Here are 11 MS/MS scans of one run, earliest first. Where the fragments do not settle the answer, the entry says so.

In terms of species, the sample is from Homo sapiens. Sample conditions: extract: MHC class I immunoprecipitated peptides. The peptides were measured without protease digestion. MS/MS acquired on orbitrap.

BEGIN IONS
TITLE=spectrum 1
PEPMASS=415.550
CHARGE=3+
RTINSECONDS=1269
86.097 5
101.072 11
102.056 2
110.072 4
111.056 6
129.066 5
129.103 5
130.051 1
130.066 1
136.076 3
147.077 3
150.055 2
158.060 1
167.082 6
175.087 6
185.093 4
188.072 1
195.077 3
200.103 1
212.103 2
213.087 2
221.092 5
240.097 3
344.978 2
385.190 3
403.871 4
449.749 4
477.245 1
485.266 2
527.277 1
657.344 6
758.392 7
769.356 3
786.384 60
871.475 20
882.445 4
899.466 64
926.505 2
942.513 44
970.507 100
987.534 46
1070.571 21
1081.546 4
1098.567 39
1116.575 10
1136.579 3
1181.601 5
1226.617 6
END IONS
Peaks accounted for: none made
Sequences that fit: unknown

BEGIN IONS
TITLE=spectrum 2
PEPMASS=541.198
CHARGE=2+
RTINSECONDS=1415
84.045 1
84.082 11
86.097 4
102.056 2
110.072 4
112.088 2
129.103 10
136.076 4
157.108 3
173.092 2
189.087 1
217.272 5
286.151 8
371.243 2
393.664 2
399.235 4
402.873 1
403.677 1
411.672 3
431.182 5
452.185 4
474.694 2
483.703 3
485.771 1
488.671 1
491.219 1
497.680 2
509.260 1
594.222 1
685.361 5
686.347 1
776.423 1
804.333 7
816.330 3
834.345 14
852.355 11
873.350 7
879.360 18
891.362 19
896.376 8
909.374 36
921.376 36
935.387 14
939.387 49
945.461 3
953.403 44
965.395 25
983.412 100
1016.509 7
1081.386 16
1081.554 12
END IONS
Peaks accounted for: none made
Sequences that fit: no confident match

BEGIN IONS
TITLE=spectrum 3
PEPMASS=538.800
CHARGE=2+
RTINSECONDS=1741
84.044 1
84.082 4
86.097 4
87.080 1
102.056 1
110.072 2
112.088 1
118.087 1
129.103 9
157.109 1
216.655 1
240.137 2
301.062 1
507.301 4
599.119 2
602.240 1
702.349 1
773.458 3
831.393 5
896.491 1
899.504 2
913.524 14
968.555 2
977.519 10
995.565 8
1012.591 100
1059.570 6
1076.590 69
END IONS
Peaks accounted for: none made
Sequences that fit: unassigned

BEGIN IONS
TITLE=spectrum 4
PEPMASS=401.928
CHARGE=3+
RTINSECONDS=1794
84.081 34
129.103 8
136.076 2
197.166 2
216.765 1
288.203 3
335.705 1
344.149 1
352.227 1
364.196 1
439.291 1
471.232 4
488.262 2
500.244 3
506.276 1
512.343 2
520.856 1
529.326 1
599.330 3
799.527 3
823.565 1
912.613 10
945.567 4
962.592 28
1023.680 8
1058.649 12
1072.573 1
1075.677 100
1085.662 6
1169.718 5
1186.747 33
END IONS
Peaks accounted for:
962.592: y8+
1075.677: y9+
823.565: b7+
945.567: y8-NH3+
1058.649: y9-NH3+
84.081: immonium K-NH3
136.076: immonium Y
Sequences that fit: {"KLGLRVRKAY": 0.90}

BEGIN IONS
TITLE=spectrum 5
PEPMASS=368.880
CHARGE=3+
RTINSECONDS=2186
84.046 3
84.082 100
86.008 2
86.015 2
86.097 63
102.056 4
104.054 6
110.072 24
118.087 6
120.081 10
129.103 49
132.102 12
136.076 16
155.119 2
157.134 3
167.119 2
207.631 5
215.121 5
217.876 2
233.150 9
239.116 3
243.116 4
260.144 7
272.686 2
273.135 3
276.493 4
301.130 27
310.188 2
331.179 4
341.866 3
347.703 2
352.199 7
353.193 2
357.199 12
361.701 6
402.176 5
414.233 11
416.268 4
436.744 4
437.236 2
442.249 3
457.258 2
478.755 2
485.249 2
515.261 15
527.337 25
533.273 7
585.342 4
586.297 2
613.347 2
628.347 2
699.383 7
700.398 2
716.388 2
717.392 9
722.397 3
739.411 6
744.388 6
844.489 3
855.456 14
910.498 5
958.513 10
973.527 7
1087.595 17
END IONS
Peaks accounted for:
132.102: y1+
233.150: y2+
533.273: y4+
717.392: y6+
260.144: b2+
436.744: b7++
973.527: b8+
352.199: y3-H2O+
515.261: y4-H2O+
628.347: y5-H2O+
699.383: y6-H2O+
958.513: y8-H2O+
243.116: b2-NH3+
442.249: b4-NH3+
855.456: b7-NH3+
478.755: b8-NH3++
331.179: internal-MKA
402.176: internal-YHT
485.249: internal-AIYH
84.082: immonium K-NH3
86.097: immonium L/I
104.054: immonium M
110.072: immonium H
136.076: immonium Y
Sequences that fit: {"KMKAIYHTL": 0.95}

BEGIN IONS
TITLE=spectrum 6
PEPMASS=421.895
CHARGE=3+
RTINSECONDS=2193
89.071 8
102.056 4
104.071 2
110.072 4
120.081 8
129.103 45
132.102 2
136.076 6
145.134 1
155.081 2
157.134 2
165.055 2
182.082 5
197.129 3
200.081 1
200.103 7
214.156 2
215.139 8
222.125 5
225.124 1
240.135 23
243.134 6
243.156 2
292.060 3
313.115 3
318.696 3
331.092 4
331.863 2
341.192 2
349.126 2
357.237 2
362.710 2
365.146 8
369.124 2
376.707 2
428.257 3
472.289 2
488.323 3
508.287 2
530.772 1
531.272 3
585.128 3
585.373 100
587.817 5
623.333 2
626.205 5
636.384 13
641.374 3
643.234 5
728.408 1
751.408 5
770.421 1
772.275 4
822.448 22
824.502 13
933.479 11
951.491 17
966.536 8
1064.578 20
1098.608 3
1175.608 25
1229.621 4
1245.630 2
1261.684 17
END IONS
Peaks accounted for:
182.082: y1+
508.287: y4+
636.384: y5+
318.696: y5++
751.408: y6+
822.448: y7+
951.491: y8+
1064.578: y9+
200.103: b2+
933.479: y8-H2O+
1175.608: y10-NH3+
587.817: y10-H2O++
102.056: immonium E
136.076: immonium Y
Sequences that fit: {"AQLEADKRAVY": 0.99}

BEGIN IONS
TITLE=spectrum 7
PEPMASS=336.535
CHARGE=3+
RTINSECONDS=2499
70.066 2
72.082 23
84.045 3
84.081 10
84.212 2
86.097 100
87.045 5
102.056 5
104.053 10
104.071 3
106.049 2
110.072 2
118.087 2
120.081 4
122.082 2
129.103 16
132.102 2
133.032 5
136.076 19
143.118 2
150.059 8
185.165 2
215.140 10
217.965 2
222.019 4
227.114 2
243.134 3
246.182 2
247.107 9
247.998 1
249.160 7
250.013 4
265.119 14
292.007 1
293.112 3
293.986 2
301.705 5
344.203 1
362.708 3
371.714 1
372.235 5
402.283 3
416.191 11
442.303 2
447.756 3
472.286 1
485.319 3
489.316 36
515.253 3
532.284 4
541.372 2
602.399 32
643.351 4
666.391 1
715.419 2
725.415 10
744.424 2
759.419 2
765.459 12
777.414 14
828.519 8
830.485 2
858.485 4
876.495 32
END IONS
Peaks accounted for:
118.087: y1+
246.182: y2+
402.283: y3+
489.316: y4+
602.399: y5+
301.705: y5++
765.459: y6+
447.756: y7++
243.134: b2+
472.286: y4-NH3+
876.495: y7-H2O+
215.140: a2+
265.119: internal-EY-CO
293.112: internal-EY
372.235: internal-SRK
485.319: internal-LSRK
72.082: immonium V
84.045: immonium E-H2O
84.081: immonium K-NH3
86.097: immonium L/I
102.056: immonium E
136.076: immonium Y
Sequences that fit: {"IEYLSRKV": 0.99}

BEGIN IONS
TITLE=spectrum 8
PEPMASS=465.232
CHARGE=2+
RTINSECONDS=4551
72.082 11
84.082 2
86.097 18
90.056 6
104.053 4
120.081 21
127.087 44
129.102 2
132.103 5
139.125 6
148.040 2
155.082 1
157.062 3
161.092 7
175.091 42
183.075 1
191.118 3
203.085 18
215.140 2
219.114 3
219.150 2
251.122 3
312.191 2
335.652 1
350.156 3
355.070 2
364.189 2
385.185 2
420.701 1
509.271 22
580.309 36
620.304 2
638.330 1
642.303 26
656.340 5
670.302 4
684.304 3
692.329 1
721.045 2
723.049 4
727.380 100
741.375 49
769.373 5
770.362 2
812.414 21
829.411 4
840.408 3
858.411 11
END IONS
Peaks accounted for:
215.140: y2+
580.309: y5+
727.380: y6+
364.189: y6++
858.411: y7+
203.085: b2+
350.156: b3+
840.408: y7-H2O+
420.701: y7-H2O++
175.091: a2+
72.082: immonium V
86.097: immonium L/I
104.053: immonium M
120.081: immonium F
Sequences that fit: {"AMFDHIPV": 0.50}

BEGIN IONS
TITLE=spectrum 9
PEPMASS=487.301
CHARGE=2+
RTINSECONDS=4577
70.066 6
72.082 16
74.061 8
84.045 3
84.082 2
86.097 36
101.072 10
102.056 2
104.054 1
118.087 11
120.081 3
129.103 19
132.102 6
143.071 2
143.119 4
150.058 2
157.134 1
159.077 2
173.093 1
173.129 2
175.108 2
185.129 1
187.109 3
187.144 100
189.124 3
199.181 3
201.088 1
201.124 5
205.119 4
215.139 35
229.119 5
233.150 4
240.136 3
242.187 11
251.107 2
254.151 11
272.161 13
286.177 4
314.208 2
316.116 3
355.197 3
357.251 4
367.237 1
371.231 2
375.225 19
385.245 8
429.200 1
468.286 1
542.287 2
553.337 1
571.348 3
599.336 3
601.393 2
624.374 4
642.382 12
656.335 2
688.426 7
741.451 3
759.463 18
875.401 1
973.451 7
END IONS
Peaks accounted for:
118.087: y1+
375.225: y3+
601.393: y5+
688.426: y6+
759.463: y7+
215.139: b2+
286.177: b3+
229.119: y2-H2O+
741.451: y7-H2O+
371.231: y7-H2O++
355.197: b4-H2O+
468.286: b5-H2O+
74.061: a1+
187.144: a2+
157.134: internal-LA-CO
159.077: internal-AS
173.129: internal-SI-CO
185.129: internal-LA
201.124: internal-SI
242.187: internal-IK
254.151: internal-LAS-H2O
272.161: internal-LAS
314.208: internal-SII
385.245: internal-LASI
72.082: immonium V
84.045: immonium E-H2O
84.082: immonium K-NH3
86.097: immonium L/I
102.056: immonium E
Sequences that fit: {"TLASIIKEV": 0.90}

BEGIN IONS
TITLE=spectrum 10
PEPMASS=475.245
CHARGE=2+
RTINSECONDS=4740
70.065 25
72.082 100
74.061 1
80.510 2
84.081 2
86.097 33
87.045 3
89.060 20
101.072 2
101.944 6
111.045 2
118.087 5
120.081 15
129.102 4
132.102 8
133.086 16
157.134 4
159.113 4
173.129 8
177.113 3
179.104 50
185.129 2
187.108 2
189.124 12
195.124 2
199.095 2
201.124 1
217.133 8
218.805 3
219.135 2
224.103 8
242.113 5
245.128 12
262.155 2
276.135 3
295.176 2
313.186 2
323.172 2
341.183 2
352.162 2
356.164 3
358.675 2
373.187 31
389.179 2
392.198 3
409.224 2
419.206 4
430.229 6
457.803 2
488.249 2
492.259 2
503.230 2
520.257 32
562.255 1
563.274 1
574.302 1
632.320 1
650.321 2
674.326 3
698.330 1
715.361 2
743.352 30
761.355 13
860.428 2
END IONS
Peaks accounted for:
189.124: y2+
430.229: y5+
245.128: b2+
392.198: b3+
520.257: b4+
674.326: b6+
761.355: b7+
860.428: b8+
503.230: b4-NH3+
743.352: b7-H2O+
217.133: a2+
492.259: a4+
159.113: internal-SV-CO
187.108: internal-SV
224.103: internal-PGS-H2O
242.113: internal-PGS
276.135: internal-FQ
341.183: internal-PGSV
373.187: internal-PFQ
70.065: immonium P
72.082: immonium V
101.072: immonium Q
120.081: immonium F
Sequences that fit: {"FPFQPGSVA": 0.90}

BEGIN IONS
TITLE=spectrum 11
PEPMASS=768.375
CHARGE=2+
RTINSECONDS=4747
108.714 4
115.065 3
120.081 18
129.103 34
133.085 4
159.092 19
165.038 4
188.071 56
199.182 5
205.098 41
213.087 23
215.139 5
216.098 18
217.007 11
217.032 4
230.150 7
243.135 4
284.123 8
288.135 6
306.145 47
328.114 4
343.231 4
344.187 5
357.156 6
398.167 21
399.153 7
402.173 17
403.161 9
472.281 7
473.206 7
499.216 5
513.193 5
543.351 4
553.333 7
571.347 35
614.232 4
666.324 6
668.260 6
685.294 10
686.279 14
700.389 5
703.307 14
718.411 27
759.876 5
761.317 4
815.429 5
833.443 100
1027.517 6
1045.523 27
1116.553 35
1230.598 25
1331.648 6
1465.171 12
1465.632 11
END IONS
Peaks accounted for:
205.098: y1+
306.145: y2+
703.307: y6+
230.150: b2+
343.231: b3+
472.281: b4+
571.347: b5+
718.411: b6+
833.443: b7+
1045.523: b9+
1116.553: b10+
1230.598: b11+
1331.648: b12+
666.324: b12++
288.135: y2-H2O+
402.173: y3-H2O+
403.161: y3-NH3+
685.294: y6-H2O+
686.279: y6-NH3+
553.333: b5-H2O+
815.429: b7-H2O+
1027.517: b9-H2O+
543.351: a5+
213.087: internal-DP
215.139: internal-TI
216.098: internal-NT
243.135: internal-IE
284.123: internal-PDA
328.114: internal-DPD
398.167: internal-PDAN
399.153: internal-DPDA
499.216: internal-PDANT
120.081: immonium F
159.092: immonium W
Sequences that fit: {"KTIEVFDPDANTW": 0.99}